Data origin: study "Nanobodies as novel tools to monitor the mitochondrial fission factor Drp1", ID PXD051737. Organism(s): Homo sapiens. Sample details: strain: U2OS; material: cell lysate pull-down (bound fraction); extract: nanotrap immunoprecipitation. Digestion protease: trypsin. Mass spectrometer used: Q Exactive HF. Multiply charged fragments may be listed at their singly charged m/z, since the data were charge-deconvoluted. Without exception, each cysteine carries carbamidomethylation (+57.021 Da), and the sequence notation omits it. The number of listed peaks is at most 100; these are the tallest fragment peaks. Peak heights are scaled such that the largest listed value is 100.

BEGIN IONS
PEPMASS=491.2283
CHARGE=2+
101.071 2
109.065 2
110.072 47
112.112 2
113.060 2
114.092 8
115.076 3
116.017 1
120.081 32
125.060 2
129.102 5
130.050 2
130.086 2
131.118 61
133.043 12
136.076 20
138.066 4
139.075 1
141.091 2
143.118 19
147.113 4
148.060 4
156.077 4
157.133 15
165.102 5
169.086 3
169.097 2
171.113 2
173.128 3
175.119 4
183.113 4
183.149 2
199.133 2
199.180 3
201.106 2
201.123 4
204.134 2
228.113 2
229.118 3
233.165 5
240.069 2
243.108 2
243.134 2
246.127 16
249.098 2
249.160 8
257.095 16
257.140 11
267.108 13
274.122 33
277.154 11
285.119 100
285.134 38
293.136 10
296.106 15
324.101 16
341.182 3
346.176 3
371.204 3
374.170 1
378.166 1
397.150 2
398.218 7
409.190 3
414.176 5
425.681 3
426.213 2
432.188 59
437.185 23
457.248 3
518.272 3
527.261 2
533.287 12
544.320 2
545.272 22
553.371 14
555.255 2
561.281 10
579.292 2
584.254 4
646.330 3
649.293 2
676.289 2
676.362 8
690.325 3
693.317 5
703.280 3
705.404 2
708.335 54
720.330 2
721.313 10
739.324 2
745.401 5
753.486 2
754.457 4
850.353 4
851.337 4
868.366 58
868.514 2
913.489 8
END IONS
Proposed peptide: ICYIFHE (high)
Modified residues: only the fixed ones
Calculated mass: 980.4426 Da
Share of listed intensity explained: 65%
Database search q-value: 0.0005
Protein match: Dynamin-1-like protein (DNM1L, O00429)
Residues: 366-372
Precursor neutral mass: 980.442 Da
Residues whose order the peaks leave open: none
Matched peaks:
y1: 148.060
y2: 285.119
y3: 432.188
y4: 545.272
y5: 708.335
y6: 868.366
b2: 274.122
b3: 437.185
y1-H2O: 130.050
y2-H2O: 267.108
y3-H2O: 414.176
y4-H2O: 527.261
y5-H2O: 690.325
y6-H2O: 850.353
y6-H2O²⁺: 425.681
a2: 246.127
a3: 409.190
int YI-CO: 249.160
int FH-CO: 257.140
int YI: 277.154
int FH: 285.134
int CY-CO: 296.106
int CY: 324.101
int IFH: 398.218
int YIFH: 561.281
int CYIF: 584.254
immonium H: 110.072
immonium F: 120.081
immonium C(cam): 133.043
immonium Y: 136.076